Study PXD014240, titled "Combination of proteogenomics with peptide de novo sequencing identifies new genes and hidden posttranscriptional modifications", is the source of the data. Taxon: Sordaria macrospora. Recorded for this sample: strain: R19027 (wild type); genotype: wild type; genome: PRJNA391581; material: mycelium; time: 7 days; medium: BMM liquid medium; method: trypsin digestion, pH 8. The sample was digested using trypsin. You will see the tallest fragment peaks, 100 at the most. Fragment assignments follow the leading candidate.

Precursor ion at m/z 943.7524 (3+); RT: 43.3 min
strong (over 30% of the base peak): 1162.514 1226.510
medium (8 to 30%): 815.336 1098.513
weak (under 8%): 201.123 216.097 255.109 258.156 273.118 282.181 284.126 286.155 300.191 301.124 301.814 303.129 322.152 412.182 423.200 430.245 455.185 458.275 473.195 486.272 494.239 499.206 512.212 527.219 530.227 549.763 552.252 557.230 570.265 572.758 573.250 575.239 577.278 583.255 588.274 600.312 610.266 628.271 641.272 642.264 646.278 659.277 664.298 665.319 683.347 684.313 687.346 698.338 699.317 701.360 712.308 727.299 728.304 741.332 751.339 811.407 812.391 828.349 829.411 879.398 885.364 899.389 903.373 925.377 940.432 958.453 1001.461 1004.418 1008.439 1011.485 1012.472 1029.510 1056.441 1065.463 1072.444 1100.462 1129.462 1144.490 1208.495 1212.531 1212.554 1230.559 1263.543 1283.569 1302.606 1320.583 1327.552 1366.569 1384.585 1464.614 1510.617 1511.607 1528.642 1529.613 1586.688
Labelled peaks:
- y2, 322.152
- y3, 423.200
- y4, 494.239
- y5, 641.272
- y6, 728.304
- y7, 815.336
- y9, 1072.444
- y10, 1129.462
- y11, 1226.510
- y12, 1327.552
- y13, 1384.585
- y15, 1528.642
- b2, 201.123
- b3, 300.191
- b4, 486.272
- b5, 600.312
- b6, 701.360
- b8, 829.411
- b9, 958.453
- b10, 1029.510
- b13, 1230.559
- y2-CH4SO, 258.156
- y5-CH4SO, 577.278
- y7-CH4SO, 751.339
- y8-CH4SO, 879.398
- y8-H2O, 925.377
- y9-CH4SO, 1008.439
- y10-CH4SO, 1065.463
- y11-CH4SO, 1162.514
- y11-H2O, 1208.495
- y13-CH4SO, 1320.583
- y13-H2O, 1366.569
- y14-H2O 2+, 727.299
- y15-H2O, 1510.617
- y15-NH3, 1511.607
- y23-NH3 2+, 1056.441
- b3-H2O, 282.181
- b6-H2O, 683.347
- b8-H2O, 811.407
- b8-NH3, 812.391
- b10-H2O, 1011.485
- b10-NH3, 1012.472
- b13-H2O, 1212.554
- b18-NH3, 1586.688
- a4, 458.275
- internal NT, 216.097
- internal NTG-H2O, 255.109
- internal NTG, 273.118
- internal PGE, 284.126
- internal VW, 286.155
- internal QSS, 303.129
- internal PGEQ, 412.182
First choice: ISVWNTGAEAGSGAGSGTPGEQSSM(+15.99)ATM(+15.99)R (99%)
Formula: C113H181N35O46S2; Calculated mass: 2828.2341 Da; Precursor mass error: +0.4 ppm; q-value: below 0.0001; Protein's organism: Sordaria macrospora; Measured neutral mass: 2828.235 Da; Stretches of unproven order: I1-S2, G7-A8, G11-G13, G15-S16, E21-Q22, M28-R29